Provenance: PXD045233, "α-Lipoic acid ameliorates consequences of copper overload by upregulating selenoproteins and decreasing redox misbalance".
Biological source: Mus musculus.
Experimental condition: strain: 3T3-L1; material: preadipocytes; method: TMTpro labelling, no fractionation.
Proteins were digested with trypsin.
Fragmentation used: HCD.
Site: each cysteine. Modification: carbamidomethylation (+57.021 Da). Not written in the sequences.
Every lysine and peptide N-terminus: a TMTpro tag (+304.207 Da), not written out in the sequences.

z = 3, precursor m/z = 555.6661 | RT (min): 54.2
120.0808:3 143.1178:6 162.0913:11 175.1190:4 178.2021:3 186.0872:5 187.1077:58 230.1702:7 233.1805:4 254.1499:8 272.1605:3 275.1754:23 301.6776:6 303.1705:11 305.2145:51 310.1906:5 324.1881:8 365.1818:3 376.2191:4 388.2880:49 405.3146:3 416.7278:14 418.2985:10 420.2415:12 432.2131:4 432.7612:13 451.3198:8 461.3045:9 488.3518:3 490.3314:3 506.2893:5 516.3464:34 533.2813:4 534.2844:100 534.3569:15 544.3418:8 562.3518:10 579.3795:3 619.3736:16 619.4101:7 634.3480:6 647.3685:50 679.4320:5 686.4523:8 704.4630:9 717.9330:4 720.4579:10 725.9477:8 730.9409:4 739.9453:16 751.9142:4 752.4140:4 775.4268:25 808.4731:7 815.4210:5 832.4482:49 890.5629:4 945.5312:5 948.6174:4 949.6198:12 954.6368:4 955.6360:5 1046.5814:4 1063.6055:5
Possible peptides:
#1 DNIQGITKPA | 99%
Mods: only the fixed ones
Calculated monoisotopic mass: 1663.9754 Da
Error: +0.6 ppm
Explained intensity: 61%
Backbone bonds with an ion: 8 of 9
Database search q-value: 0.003
From protein: Histone H4 (H4c1, P62806)
Species: Mus musculus
Precursor neutral mass: 1663.976 Da
Peptide ends: one end was not made by the enzyme
Residues whose order the peaks leave open: P9-A10
Peaks accounted for: int QG 186.0872, y2 187.1077, int GIT-H2O 254.1499, int GIT 272.1605, whole tag 305.2145, b1 420.2415, a2 506.2893, int TK-H2O 516.3464, b2 534.2844, int TK 534.3569, a3 619.3736, y3 619.4101, b3 647.3685, int GITK 704.4630, y4 720.4579, b8-H2O++ 730.9409, b8++ 739.9453, b4 775.4268, b5-NH3 815.4210, b5 832.4482, y6 890.5629, b6 945.5312, b7 1046.5814